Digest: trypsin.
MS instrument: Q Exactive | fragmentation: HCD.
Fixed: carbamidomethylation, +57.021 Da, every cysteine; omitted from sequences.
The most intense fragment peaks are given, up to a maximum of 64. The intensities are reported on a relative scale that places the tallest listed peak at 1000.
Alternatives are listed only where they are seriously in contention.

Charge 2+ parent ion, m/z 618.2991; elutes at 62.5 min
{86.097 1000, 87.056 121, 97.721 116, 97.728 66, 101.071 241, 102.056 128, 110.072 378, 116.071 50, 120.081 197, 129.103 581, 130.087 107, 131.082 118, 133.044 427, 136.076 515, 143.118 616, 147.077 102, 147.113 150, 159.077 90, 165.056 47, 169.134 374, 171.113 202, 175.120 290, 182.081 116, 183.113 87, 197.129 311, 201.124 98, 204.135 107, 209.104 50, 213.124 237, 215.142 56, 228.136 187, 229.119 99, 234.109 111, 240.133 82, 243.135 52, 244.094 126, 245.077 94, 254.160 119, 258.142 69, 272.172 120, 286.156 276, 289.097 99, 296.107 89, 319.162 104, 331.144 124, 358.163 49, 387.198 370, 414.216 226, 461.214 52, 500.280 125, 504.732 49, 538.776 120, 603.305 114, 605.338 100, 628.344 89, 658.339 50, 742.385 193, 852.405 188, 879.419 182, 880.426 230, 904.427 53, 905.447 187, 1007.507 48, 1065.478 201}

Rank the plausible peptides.
GICYNQLPDR
Confidence in the match: secure

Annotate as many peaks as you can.
86.097 L/I immonium
143.118 a2
136.076 Y immonium
133.044 C(cam) immonium
387.198 y3
175.120 y1
101.071 Q immonium
171.113 b2
1065.478 y8
742.385 y6
905.447 y7
500.280 y4
331.144 b3
87.056 N immonium
628.344 y5

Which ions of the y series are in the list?
y1, y3, y4, y5, y6, y7 and y8.